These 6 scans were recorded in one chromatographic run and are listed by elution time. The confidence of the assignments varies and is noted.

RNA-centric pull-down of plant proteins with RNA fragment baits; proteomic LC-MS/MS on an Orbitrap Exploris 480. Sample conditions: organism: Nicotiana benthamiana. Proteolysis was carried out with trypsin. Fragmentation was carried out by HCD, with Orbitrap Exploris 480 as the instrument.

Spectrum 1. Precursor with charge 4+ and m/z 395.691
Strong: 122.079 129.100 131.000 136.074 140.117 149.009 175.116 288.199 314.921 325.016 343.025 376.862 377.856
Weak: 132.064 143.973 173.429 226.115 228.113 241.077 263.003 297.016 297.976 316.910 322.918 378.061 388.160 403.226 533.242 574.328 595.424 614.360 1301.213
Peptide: no peptide assigned

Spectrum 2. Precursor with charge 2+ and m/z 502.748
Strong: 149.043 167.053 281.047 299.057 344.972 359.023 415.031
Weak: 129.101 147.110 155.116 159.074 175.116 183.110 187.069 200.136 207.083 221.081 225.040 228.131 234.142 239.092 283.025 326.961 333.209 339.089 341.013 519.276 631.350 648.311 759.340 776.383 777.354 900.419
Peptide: NLEEGEVSK
Estimated confidence: fairly high
Alternatives: n/a
Calculated monoisotopic mass: 1003.4822 Da
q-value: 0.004
Order not fixed by the main ion series: N1-L2, G5-E6
Fragment ions: y1-H2O 129.101; y1 147.110; a2 200.136; b2 228.131; y2 234.142; y3 333.209; y5 519.276; y6 648.311; y7-H2O 759.340; y7 777.354

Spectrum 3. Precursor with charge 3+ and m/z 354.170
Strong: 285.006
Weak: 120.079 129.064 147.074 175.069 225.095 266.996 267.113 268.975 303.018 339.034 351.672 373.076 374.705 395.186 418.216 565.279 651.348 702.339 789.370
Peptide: SSPSHFGWR
Estimated confidence: fairly high
Alternatives: n/a
Calculated monoisotopic mass: 1059.4886 Da
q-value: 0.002
Order not fixed by the main ion series: G7-R9
Fragment ions: Imm-F 120.079; a2 147.074; b2 175.069; y5++ 351.672; y6++ 395.186; y3 418.216; y4 565.279; y5 702.339; y6 789.370

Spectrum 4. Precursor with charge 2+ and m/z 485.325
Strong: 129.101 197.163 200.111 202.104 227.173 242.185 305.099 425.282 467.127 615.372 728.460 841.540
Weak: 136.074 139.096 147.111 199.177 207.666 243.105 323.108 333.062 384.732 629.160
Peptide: no confident match

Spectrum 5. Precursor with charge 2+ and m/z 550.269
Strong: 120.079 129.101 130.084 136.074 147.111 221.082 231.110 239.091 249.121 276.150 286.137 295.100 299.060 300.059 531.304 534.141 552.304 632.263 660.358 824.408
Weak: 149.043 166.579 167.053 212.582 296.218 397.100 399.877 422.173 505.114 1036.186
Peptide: no confident match

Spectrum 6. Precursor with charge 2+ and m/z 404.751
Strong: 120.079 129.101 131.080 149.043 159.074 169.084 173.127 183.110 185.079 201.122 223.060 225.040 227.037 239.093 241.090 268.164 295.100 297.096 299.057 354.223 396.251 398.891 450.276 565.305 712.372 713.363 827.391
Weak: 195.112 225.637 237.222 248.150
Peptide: none found